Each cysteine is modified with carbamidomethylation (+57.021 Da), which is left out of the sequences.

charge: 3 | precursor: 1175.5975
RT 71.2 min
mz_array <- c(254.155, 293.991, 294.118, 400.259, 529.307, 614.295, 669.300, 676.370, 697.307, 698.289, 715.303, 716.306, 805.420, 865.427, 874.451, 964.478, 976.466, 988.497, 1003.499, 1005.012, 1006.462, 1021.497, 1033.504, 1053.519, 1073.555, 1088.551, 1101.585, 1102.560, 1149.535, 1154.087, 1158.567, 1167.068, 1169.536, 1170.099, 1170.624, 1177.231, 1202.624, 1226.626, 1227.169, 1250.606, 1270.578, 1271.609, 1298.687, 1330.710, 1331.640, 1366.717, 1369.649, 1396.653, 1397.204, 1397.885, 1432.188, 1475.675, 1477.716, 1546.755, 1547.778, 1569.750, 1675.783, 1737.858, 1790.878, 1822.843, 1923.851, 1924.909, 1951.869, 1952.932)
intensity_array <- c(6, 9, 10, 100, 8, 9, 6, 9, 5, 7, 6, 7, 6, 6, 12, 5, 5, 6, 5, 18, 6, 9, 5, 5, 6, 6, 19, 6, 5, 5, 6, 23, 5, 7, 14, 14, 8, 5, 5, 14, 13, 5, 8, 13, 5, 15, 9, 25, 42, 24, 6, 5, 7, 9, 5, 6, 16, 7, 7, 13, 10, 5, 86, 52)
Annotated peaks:
* 1033.504 = y11
* 1003.499 = y20(2+)
* 1088.551 = y22(2+)
* 1226.626 = y24(2+)
* 1675.783 = b34(2+)
* 1169.536 = b23-NH3(2+)
ID: SNGTNTSAPQDIYAVNGIAFHPVHGTLATVGSDGR
Conf.: 0.60
Neutral mass: 3523.771 Da

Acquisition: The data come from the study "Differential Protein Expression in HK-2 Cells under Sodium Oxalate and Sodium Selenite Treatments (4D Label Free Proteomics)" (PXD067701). The sample was obtained from Homo sapiens. The sample: strain: HK-2; material: cells. The digestion used trypsin. Instrument used: Q Exactive. Fragmentation used: HCD.